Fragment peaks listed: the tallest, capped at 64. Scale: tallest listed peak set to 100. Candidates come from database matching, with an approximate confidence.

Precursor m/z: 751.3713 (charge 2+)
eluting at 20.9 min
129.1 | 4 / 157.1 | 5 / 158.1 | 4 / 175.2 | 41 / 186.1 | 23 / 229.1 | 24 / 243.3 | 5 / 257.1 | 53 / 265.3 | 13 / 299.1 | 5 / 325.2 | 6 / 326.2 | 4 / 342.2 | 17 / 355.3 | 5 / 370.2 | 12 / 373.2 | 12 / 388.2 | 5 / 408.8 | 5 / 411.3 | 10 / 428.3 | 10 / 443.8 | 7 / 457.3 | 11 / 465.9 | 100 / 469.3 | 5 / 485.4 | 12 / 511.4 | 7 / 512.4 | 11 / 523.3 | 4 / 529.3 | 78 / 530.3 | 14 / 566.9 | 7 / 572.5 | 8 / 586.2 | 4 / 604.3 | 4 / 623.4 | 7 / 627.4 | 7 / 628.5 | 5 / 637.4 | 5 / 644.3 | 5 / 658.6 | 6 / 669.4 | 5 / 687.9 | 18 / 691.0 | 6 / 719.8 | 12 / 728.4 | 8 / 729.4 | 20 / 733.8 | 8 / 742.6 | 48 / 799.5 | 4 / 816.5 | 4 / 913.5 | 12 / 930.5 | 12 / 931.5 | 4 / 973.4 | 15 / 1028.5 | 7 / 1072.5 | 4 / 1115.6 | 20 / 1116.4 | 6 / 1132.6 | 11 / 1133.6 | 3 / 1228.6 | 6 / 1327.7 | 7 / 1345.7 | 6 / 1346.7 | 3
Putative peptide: AGGAISDNATDTPRR (99%)
Chemical formula: C59H100N22O24
Calculated mass: 1500.7281 Da
Explained intensity: 79%
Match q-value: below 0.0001
Protein match: Fatty acid synthase (MSMEI_4637, I7GCU8)
Taxon: Mycolicibacterium smegmatis
Measured neutral mass: 1500.728 Da
Order not fixed by the main ion series: A1-G2, A9-T10, P13-R14
Peak identities:
m/z 465.9: y8^2
m/z 529.3: y4
m/z 257.1: b4
m/z 742.6: precursor-H2O^2
m/z 175.2: y1
m/z 229.1: a4
m/z 186.1: b3
m/z 1115.6: y10-NH3
m/z 729.4: a9
m/z 342.2: a5
m/z 973.4: b11
m/z 530.3: y4 isotope
m/z 370.2: b5
m/z 930.5: y8
m/z 913.5: y8-NH3
m/z 457.3: b6
m/z 1132.6: y10
m/z 512.4: y4-NH3
m/z 428.3: y3
m/z 411.3: y3-NH3
m/z 728.4: y6-NH3
m/z 627.4: y5-NH3
m/z 623.4: y11^2
m/z 1327.7: b14
m/z 511.4: y4-H2O
m/z 1028.5: y9-NH3
m/z 566.9: y10^2
m/z 1116.4: y10-NH3 isotope
m/z 1228.6: y11-NH3
m/z 669.4: b8-NH3
m/z 644.3: y5
m/z 408.8: y7^2
m/z 157.1: y1-H2O
m/z 129.1: b2
m/z 523.3: y9^2
m/z 799.5: y7-NH3
m/z 931.5: y8 isotope
m/z 816.5: y7
m/z 1133.6: y10 isotope

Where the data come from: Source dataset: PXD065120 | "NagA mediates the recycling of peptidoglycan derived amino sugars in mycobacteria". Species of origin: Mycolicibacterium smegmatis. Recorded for this sample: material: whole cells; medium: Middlebrook 7H9; time: mid-exponential phase (OD600 0.8); genotype: nagA deletion mutant. Enzymatic digestion was performed using trypsin. Data were collected on Orbitrap Fusion. Expect fragment mass errors of up to 0.5 m/z.